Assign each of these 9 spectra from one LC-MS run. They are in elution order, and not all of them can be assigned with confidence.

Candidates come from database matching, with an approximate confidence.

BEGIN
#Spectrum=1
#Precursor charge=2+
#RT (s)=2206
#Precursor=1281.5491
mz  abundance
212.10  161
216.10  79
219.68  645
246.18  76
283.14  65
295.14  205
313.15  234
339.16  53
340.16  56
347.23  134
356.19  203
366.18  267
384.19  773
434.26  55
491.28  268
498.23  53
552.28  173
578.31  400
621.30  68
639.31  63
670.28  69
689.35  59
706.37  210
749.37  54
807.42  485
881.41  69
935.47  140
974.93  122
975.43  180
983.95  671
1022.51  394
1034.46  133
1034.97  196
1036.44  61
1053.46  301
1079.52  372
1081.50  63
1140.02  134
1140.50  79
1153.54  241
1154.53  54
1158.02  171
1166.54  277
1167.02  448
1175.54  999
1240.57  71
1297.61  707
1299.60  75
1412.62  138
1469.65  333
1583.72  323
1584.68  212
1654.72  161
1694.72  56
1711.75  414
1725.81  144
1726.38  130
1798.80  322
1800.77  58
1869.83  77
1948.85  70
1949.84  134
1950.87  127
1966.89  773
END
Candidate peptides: unassigned

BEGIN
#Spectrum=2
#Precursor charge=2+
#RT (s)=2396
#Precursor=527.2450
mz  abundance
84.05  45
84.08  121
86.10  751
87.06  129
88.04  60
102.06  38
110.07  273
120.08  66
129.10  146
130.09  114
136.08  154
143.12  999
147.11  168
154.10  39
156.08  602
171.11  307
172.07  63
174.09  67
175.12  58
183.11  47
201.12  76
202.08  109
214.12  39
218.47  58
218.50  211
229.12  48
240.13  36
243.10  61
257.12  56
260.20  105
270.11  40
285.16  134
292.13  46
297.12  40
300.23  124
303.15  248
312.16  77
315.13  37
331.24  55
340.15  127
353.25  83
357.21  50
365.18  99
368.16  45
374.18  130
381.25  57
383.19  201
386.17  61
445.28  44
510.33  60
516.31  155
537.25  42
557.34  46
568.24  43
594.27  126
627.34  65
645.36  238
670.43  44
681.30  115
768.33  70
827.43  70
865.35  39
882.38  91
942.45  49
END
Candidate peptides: not identified

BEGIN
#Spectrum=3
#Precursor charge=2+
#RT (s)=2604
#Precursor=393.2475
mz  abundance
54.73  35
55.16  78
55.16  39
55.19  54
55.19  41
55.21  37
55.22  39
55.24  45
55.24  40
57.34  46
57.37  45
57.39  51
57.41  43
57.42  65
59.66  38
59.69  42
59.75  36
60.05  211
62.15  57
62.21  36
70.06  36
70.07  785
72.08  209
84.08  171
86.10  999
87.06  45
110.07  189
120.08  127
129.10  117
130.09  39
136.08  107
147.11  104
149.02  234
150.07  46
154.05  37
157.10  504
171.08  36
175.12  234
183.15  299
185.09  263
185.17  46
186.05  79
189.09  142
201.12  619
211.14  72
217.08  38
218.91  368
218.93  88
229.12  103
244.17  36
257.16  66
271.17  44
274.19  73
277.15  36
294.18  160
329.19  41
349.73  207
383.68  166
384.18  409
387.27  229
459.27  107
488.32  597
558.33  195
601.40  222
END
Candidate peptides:
1. SPITLVR	probable, 90%
Modified residues: none | Precursor mass error: -0.3 ppm | Explained intensity: 51%
Fragment assignments: 175.12 y1, 274.19 y2, 387.27 y3, 488.32 y4, 601.40 y5, 349.73 y6^2, 185.09 b2, 257.16 y2-17, 60.05 a1, 157.10 a2, 183.15 internal PI-28, 211.14 internal PI, 70.07 immonium P, 72.08 immonium V, 86.10 immonium L/I

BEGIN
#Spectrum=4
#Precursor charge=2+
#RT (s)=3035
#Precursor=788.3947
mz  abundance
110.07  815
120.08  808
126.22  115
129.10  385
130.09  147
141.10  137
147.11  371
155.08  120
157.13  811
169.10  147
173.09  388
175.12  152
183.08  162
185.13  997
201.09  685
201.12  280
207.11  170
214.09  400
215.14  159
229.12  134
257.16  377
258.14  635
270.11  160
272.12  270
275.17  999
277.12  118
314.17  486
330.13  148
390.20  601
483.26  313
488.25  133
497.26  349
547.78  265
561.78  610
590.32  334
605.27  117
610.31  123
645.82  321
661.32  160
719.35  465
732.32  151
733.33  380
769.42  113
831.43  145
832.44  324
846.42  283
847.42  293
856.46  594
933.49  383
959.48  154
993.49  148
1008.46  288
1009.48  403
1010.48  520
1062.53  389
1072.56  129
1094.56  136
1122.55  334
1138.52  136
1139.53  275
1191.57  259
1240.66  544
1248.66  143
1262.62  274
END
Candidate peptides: unassigned

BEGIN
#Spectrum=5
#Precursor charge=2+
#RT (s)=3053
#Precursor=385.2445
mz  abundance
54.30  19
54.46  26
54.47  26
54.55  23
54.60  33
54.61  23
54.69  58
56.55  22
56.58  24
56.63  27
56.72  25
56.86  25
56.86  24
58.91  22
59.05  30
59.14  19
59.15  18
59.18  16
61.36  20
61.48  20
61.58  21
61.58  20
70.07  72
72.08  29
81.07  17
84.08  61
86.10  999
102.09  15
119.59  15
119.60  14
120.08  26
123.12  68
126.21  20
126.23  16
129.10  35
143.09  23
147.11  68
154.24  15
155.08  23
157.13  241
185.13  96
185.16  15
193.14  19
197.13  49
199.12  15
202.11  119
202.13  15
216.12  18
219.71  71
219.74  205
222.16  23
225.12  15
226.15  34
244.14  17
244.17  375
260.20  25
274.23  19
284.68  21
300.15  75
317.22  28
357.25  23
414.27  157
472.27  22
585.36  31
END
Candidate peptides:
1. LAIDIPK	likely, 70%
Fragment assignments: 147.11 y1, 244.17 y2, 357.25 y3, 472.27 y4, 585.36 y5, 185.13 b2, 129.10 y1-18, 226.15 y2-18, 157.13 a2, 300.15 internal AID, 70.07 immonium P, 84.08 immonium K-17, 86.10 immonium L/I

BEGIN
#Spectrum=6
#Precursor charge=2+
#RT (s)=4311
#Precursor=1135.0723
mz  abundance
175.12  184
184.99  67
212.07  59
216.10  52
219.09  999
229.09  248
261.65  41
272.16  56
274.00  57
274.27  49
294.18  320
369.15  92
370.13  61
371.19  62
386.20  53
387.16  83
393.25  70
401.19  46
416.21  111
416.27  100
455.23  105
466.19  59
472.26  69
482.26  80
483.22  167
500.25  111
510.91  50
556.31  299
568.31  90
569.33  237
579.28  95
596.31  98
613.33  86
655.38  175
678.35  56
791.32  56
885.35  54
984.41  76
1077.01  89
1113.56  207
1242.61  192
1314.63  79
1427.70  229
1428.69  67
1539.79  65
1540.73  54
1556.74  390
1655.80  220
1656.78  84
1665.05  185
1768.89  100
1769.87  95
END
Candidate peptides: unknown

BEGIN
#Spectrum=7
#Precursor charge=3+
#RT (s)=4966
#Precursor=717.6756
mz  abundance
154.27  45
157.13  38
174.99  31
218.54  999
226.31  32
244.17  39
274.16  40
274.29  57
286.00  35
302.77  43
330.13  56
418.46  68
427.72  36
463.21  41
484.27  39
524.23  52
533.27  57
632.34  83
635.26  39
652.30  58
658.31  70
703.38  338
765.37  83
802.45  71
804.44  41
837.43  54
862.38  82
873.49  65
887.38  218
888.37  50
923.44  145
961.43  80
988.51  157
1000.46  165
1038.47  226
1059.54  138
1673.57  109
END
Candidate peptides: unidentified

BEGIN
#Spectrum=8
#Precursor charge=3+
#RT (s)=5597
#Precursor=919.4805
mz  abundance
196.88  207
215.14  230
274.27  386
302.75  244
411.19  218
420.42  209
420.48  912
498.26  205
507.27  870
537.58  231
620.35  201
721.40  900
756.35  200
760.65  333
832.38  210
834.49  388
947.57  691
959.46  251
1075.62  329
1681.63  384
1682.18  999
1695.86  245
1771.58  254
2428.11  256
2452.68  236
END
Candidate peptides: unknown

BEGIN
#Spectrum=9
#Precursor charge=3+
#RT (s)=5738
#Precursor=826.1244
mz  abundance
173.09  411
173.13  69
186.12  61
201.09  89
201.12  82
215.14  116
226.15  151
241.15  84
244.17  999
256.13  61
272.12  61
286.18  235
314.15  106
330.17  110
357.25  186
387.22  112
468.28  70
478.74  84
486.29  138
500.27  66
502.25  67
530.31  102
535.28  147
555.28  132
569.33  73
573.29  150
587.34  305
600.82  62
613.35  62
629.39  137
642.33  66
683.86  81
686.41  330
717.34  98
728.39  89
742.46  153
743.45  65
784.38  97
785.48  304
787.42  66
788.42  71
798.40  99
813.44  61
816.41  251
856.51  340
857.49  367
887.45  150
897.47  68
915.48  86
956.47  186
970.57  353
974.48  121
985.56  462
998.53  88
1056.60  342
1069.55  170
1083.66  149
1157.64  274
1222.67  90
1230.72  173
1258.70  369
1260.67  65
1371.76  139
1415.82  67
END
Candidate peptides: no confident match

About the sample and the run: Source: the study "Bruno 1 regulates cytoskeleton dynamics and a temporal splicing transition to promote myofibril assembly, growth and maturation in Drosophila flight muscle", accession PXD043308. Species: Drosophila melanogaster. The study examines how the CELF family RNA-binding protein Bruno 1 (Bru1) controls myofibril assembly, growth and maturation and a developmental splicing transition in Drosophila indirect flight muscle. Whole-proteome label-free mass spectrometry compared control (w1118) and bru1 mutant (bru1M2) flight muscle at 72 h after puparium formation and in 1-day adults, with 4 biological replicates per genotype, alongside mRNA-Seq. Dissected flight muscle (30 flies per sample) processed with iST kit (trypsin); peptides separated on 25 cm C18 nanoLC column, 100 min gradient; Q Exactive HF, data-dependent top-10 acquisition, label-free. Conditions of this sample: material: flight muscle. Proteins were subjected to digestion with trypsin. Data were collected with HCD fragmentation on Q Exactive HF.